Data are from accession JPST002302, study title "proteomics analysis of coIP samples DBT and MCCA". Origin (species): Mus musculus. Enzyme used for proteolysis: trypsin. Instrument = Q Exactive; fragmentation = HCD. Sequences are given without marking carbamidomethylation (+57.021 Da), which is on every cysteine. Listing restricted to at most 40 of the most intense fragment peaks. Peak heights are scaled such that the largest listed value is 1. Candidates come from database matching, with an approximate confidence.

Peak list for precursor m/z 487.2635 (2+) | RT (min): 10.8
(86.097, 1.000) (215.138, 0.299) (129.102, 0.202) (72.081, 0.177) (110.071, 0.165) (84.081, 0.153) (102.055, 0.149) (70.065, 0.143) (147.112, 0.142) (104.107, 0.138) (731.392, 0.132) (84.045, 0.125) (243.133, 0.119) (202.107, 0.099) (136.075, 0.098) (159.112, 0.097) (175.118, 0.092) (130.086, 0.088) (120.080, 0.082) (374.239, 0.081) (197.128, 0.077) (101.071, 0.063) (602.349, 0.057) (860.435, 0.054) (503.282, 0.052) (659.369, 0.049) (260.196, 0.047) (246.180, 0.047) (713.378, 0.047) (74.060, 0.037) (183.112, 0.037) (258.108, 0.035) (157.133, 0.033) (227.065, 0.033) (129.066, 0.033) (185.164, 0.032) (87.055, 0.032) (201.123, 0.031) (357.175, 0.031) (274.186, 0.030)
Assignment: LQ(deam)EVEGAVK
Chance of being right: 99%
Other candidates: -
PTMs: deamidation on Q2
Precursor error: -0.3 ppm
Bond coverage: 7 of 8
Protein match: Myosin-11 (Myh11, O08638)
Measured neutral mass: 972.512 Da
Order not shown by the fragments: G6-A7
Annotated peaks: 72.081 (immonium V); 84.045 (immonium E-H2O); 84.081 (immonium K-NH3); 86.097 (immonium L/I); 101.071 (internal GA-CO); 102.055 (immonium E); 129.066 (internal GA); 129.102 (y1-H2O); 130.086 (y1-NH3); 147.112 (y1); 215.138 (a2); 243.133 (b2); 246.180 (y2); 258.108 (internal EGA); 357.175 (internal VEGA); 374.239 (y4); 503.282 (y5); 602.349 (y6); 713.378 (y7-H2O); 731.392 (y7); 860.435 (y8)